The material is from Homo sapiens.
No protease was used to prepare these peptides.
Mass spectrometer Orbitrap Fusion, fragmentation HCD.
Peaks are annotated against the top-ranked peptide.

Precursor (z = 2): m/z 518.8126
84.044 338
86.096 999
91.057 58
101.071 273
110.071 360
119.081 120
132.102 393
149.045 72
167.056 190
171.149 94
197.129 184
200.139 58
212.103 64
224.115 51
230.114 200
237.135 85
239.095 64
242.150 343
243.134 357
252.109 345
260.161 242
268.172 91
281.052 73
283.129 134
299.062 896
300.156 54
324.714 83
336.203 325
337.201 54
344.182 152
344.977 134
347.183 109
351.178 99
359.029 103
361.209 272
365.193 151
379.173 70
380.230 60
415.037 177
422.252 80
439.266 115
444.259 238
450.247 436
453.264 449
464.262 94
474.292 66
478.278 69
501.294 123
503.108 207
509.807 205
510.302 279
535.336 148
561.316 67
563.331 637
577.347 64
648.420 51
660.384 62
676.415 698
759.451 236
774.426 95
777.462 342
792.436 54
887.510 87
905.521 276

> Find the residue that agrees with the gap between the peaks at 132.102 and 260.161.
gap=128.059; residue=glutamine (Q); residue mass=128.059

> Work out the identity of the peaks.
m/z 132.10: y1 +L
m/z 260.16: y2 +Q
m/z 361.21: y3 +T
m/z 474.29: y4 +L
m/z 336.20: b3 +VVH
m/z 450.25: b4 +N
m/z 563.33: b5 +I
m/z 676.42: b6 +L
m/z 777.46: b7 +T
m/z 905.52: b8 +Q
m/z 453.26: b8^2+
m/z 242.15: y2-H2O
m/z 243.13: y2-NH3
m/z 344.18: y3-NH3
m/z 759.45: b7-H2O
m/z 380.23: b7-H2O^2+
m/z 887.51: b8-H2O
m/z 444.26: b8-H2O^2+
m/z 171.15: a2
m/z 422.25: a4
m/z 535.34: a5
m/z 648.42: a6
m/z 509.81: p-H2O^2+
m/z 510.30: p-NH3^2+
m/z 212.10: internal TQ-H2O
m/z 224.12: internal HN-CO
m/z 230.11: internal TQ
m/z 237.14: internal VH
m/z 252.11: internal HN
m/z 351.18: internal VHN
m/z 365.19: internal HNI
m/z 464.26: internal VHNI
m/z 478.28: internal HNIL
m/z 84.04: immonium Q-NH3
m/z 86.10: immonium L/I
m/z 101.07: immonium Q
m/z 110.07: immonium H

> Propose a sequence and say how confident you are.
VVHNILTQL
Match confidence: 99%

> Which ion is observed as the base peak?
The peak at m/z 86.096 is the ion immonium L/I, which here means the immonium ion of leucine or isoleucine.

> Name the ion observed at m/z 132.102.
The signal at m/z 132.102 is annotated y1: the last residue (L), charge 1+.